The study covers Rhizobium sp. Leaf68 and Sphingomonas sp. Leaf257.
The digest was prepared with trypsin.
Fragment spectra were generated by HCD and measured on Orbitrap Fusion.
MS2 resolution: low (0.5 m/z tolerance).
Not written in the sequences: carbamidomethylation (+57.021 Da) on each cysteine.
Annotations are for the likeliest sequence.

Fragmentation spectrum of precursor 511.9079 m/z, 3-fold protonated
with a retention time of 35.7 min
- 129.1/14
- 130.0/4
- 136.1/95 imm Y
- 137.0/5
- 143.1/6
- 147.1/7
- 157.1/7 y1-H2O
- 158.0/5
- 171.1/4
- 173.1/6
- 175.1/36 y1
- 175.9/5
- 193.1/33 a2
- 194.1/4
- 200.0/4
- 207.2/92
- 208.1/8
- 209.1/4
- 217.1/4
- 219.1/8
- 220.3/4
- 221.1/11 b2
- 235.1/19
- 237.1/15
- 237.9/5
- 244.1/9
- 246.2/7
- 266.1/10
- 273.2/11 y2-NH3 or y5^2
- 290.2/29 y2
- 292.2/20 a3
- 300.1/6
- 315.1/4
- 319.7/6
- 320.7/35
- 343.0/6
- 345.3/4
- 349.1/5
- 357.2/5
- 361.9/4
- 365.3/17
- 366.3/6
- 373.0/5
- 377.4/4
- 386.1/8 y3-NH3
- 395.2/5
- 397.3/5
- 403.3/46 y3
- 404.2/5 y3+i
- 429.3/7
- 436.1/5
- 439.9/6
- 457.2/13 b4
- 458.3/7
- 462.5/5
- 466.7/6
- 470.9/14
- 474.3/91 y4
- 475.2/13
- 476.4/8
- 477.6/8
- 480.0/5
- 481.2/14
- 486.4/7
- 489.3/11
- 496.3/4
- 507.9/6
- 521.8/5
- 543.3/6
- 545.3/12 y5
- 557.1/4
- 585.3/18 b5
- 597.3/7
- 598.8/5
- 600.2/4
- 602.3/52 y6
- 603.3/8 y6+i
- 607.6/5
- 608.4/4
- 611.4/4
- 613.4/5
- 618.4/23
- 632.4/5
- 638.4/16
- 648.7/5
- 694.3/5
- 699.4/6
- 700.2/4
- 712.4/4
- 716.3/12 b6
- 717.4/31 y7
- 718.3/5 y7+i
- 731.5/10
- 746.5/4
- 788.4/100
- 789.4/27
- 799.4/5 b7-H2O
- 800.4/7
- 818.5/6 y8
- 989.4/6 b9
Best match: GYVHQMTDGAALDR
Certainty: 99%
PTMs: none
Chemical formula: C64H100N20O22S
Intensity explained: 42%
Protein match: Tyrosine--tRNA ligase (tyrS, A0ABU5LNY6)
Location: 16-29
Order taken from the database: G1-Y2, V3-H4